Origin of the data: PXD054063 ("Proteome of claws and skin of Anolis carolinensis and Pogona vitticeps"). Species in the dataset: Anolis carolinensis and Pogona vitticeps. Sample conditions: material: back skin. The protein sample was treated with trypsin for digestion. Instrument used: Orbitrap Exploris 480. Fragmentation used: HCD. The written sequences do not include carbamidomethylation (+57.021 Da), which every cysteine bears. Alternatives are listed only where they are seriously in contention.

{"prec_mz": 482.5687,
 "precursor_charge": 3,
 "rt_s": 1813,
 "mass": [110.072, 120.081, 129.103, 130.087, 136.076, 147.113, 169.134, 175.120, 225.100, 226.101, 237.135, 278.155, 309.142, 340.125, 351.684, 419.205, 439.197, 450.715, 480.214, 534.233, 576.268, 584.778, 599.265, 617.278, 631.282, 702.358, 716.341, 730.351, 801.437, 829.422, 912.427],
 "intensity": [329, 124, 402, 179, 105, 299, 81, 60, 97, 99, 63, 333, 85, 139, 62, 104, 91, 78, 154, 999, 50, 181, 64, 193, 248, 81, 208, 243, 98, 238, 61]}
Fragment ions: 147.113 y1+ +K; 278.155 y2+ +M; 480.214 y4+ +SD; 617.278 y5+ +H; 309.142 y5++; 716.341 y6+ +V; 419.205 b3+ +RFD; 534.233 b4+ +D; 631.282 b5+ +P; 730.351 b6+ +V; 829.422 b7+ +V; 584.778 b10++ +HSD; 129.103 y1-H2O+; 130.087 y1-NH3+; 599.265 y5-H2O+; 576.268 b10-NH3++; 702.358 a6+; 225.100 internal HS; 237.135 internal VH; 340.125 internal HSD; 439.197 internal VHSD; 110.072 Imm-H; 120.081 Imm-F
Top candidate: RFDDPVVHSDMK - 0.99
Modifications: none
Molecular formula: C62H96N18O20S
Theoretical neutral mass: 1444.6769 Da
Error: +5.1 ppm
Cleavages seen: 8 of 11
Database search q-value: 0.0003
Residues whose order the peaks leave open: R1-D3, S9-D10